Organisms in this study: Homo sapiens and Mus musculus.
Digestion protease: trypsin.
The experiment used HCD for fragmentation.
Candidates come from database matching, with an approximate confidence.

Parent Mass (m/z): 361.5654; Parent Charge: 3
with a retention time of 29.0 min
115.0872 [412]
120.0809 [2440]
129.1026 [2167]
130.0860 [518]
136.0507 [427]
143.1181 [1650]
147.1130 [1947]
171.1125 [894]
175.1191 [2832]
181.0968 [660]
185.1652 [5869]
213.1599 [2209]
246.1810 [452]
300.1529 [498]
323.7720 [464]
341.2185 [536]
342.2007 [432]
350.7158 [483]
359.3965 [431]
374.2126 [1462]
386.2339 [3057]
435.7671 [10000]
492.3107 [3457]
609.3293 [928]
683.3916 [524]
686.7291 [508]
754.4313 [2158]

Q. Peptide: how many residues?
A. Number of residues: 11.

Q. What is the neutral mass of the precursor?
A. A neutral mass of 1081.674 Da follows from (m/z − 1.00728) × 3.

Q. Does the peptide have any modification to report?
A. The answer is no.

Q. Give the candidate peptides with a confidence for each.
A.
1. VLVAGLRGAAR [confident, 99%]

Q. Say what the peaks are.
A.
143.1181  internal VA-CO
171.1125  internal VA
175.1191  y1
185.1652  a2
213.1599  b2
341.2185  internal LVAG
342.2007  y7-NH3^2
350.7158  y7^2
374.2126  y4
386.2339  y8^2
435.7671  y9^2
492.3107  y10^2
683.3916  y7-NH3
754.4313  y8-NH3